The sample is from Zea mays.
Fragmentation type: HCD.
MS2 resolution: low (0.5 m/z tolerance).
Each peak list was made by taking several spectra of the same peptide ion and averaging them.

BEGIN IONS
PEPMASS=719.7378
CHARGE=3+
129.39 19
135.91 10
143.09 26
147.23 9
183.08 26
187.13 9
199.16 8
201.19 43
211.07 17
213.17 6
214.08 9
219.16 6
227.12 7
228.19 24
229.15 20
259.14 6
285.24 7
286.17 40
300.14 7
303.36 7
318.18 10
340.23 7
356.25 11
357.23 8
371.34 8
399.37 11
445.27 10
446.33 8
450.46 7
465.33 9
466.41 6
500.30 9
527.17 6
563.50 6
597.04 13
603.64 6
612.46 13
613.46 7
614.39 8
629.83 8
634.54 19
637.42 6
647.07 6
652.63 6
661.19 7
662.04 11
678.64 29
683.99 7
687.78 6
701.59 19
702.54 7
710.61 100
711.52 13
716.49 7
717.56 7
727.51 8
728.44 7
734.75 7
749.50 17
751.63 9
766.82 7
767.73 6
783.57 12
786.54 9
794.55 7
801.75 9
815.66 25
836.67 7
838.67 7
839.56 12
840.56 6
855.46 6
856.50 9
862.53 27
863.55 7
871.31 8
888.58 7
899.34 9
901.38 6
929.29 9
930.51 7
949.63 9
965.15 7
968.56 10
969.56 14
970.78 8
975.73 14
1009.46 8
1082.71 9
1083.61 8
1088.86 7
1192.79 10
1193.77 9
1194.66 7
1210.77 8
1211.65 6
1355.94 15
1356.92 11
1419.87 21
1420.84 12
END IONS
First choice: DLGLEPIPSM[Oxidation]LILDAIFRK (firm, 99%)
Modifications: oxidation on M10
Fragment annotation:
* 710.61 = y12(2+)
* 201.19 = a2
* 286.17 = b3
* 862.53 = y7
* 815.66 = y14(2+)
* 1419.87 = y12
* 701.59 = y12-H2O(2+)
* 634.54 = y5
* 211.07 = b2-H2O
* 749.50 = y6
* 975.73 = y8
* 1420.84 = y12 M+1
* 399.37 = b4
* 662.04 = y11(2+)
* 500.30 = a5
* 147.23 = y1
* 863.55 = y7 M+1
* 1088.86 = y9
* 450.46 = y3
* 303.36 = y2
* 285.24 = y2-H2O
* 965.15 = y17(2+)
* 563.50 = y4